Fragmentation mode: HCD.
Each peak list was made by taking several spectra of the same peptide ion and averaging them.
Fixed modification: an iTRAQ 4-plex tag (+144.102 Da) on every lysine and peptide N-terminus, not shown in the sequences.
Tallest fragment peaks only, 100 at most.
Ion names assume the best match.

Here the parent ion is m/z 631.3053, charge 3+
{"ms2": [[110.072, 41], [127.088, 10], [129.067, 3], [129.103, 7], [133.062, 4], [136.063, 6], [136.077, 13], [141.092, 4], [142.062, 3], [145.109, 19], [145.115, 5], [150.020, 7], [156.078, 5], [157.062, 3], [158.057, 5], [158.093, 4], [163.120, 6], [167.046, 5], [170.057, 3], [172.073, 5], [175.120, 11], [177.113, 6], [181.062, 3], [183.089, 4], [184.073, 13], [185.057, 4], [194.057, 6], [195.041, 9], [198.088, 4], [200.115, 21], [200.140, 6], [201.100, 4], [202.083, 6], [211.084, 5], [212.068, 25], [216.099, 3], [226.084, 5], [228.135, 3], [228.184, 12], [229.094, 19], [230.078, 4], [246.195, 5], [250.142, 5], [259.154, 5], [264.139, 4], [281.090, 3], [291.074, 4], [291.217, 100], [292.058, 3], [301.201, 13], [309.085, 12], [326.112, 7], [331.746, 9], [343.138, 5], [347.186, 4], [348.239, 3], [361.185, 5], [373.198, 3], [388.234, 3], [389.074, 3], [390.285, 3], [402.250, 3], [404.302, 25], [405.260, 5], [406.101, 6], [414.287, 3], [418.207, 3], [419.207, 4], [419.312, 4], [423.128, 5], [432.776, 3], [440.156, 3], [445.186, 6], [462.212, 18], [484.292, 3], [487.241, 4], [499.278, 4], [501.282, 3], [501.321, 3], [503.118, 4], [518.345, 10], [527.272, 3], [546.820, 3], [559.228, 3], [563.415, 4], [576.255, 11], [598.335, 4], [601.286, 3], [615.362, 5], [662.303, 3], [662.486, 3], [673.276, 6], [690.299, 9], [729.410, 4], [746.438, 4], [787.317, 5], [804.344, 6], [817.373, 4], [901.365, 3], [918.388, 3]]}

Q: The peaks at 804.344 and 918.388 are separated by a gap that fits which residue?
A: The two peaks differ by 114.044; this matches asparagine (N), residue mass 114.043.

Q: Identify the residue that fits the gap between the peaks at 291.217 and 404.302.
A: Observed difference: 113.085. Matching residue: leucine or isoleucine (L/I). Residue mass: 113.084.

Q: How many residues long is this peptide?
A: It has 13 residues.

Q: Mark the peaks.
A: {"291.217": "y1", "404.302": "y2", "518.345": "y3", "746.438": "y5", "817.373": "y12^2", "259.154": "b1", "804.344": "b5", "918.388": "b6", "501.321": "y3-NH3", "615.362": "y4-NH3", "729.410": "y5-NH3", "787.317": "b5-NH3", "901.365": "b6-NH3", "343.138": "int(NNN)", "110.072": "imm. H", "145.109": "whole tag"}

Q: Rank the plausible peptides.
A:
1) NINT[+79.9663]HNNNNNNIK - very strong, 99%

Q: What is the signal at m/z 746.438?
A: m/z 746.438 = y5; the last 5 residues (NNNIK), charge 1+.

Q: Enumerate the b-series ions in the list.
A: b1, b5 and b6.

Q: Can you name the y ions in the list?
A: y1, y2, y3, y5 and y12.